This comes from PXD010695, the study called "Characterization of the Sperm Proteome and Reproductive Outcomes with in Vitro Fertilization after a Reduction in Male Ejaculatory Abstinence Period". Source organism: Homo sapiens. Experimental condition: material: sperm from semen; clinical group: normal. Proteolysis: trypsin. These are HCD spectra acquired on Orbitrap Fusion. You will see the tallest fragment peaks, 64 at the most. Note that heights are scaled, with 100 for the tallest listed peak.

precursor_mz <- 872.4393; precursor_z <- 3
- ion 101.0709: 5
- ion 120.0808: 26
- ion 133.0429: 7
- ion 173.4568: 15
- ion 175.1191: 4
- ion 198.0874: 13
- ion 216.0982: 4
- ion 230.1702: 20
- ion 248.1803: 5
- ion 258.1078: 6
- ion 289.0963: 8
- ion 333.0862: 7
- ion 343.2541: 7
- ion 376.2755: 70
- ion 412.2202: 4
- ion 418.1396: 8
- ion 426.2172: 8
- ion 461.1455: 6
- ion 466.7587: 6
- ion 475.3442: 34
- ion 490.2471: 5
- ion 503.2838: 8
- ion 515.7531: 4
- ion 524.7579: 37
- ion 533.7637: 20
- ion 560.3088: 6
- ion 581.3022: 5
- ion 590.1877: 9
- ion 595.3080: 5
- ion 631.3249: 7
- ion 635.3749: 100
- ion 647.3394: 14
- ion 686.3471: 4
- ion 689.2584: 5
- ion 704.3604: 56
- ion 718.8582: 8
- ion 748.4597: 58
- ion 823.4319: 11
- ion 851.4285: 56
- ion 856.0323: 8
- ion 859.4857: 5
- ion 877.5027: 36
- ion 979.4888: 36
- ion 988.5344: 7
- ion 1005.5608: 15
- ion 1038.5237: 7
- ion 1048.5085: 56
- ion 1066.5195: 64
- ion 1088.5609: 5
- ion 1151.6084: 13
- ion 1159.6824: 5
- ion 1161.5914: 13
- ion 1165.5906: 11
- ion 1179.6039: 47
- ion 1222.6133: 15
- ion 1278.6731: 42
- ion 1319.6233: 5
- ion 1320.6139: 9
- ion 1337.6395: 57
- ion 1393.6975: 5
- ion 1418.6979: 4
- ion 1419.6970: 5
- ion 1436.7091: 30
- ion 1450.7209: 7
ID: [TMT6plex]-LC[Carbamidomethyl]GSGFQSIVN[Deamidated]GC[Carbamidomethyl]QEIC[Carbamidomethyl]VK[TMT6plex], 0.99
Molecular formula: C105[13C]8H185N27[15N]2O35S3 | Backbone bonds with an ion: 18 of 18 | Species: Homo sapiens
Peak labels: 635.3749 y3, 376.2755 y1, 1066.5195 b8, 748.4597 y4, 1337.6395 y9, 851.4285 b6, 1048.5085 b8-H2O, 704.3604 b5, 1179.6039 b9, 1278.6731 b10, 877.5027 y5, 979.4888 b7, 475.3442 y2, 1436.7091 y10, 120.0808 imm F, 230.1702 whole tag, 1222.6133 y8, 1005.5608 y6, 647.3394 b4, 1161.5914 b9-H2O, 1151.6084 a9, 198.0874 internal QS-H2O, 1165.5906 y7, 823.4319 a6, 1320.6139 y9-NH3, 289.0963 internal C[Carbamidomethyl]Q, 718.8582 y10++, 503.2838 b2, 418.1396 internal C[Carbamidomethyl]QE, 133.0429 imm C(cam), 343.2541 b1, 333.0862 internal N[Deamidated]GC[Carbamidomethyl], 1450.7209 b12, 988.5344 y6-NH3, 1038.5237 a8, 461.1455 internal N[Deamidated]GC[Carbamidomethyl]Q, 258.1078 internal QE, 560.3088 b3, 1419.6970 y10-H2O isotope, 1393.6975 b11, 101.0709 imm Q, 1319.6233 y9-H2O, 859.4857 y5-H2O, 686.3471 b5-H2O, 216.0982 internal QS, 1418.6979 y10-H2O